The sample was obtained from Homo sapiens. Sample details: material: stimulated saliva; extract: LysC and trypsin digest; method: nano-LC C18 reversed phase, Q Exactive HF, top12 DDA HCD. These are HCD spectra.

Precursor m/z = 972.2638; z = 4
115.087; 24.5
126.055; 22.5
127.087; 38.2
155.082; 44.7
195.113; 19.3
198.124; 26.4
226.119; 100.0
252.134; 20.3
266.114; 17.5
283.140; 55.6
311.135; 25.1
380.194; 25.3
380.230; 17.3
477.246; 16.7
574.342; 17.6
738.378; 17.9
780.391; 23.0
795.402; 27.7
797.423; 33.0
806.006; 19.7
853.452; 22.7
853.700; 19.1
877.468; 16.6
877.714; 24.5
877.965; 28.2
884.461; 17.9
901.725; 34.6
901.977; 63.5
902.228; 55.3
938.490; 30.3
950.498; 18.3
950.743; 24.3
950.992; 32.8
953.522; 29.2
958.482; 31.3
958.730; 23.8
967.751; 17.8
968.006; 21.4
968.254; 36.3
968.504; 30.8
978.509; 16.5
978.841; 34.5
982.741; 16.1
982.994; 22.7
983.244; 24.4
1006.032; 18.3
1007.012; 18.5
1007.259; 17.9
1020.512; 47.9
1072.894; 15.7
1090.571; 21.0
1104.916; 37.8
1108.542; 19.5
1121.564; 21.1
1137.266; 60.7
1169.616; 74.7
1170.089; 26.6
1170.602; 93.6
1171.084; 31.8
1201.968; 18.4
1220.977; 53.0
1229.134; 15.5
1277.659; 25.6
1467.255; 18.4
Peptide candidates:
1. PQGPPPPPGKPQGPPPQGGNKPQGPPPPGKPQGPPPQGDK	0.90
Modifications: none; Molecular formula: C175H269N51O50; Calculated mass: 3885.0074 Da; Mass error: +4.8 ppm; Residues the ladder does not order: P1-Q2, P7-K10, P11-G13, P16-K21, P22-G24, P25-K30, P31-Q32, P34-K40
Fragment matches:
- y7, 738.378
- y8, 795.402
- y10, 1020.512
- y16^2+, 797.423
- y19^2+, 938.490
- y25^2+, 1229.134
- y26^2+, 1277.659
- y27^3+, 884.461
- y30^2+, 1467.255
- y30^3+, 978.509
- y34^3+, 1104.916
- y35^3+, 1137.266
- y36^3+, 1169.616
- y37^3+, 1201.968
- y37^4+, 901.725
- y38^3+, 1220.977
- b2, 226.119
- b3, 283.140
- b4, 380.194
- b5, 477.246
- b10, 953.522
- b21^2+, 1006.032
- b3-NH3, 266.114
- a2, 198.124
- parent-H2O^4+, 967.751
- parent-NH3^4+, 968.006
- internal-GP-CO, 127.087
- internal-GP, 155.082
- internal-PP, 195.113
- internal-GPP, 252.134
- internal-PPGK, 380.230
- y37^4+ M+1, 901.977
- y37^4+ M+2, 902.228
- parent-NH3^4+ M+1, 968.254
- parent-NH3^4+ M+2, 968.504
- y30^3+ M+1, 978.841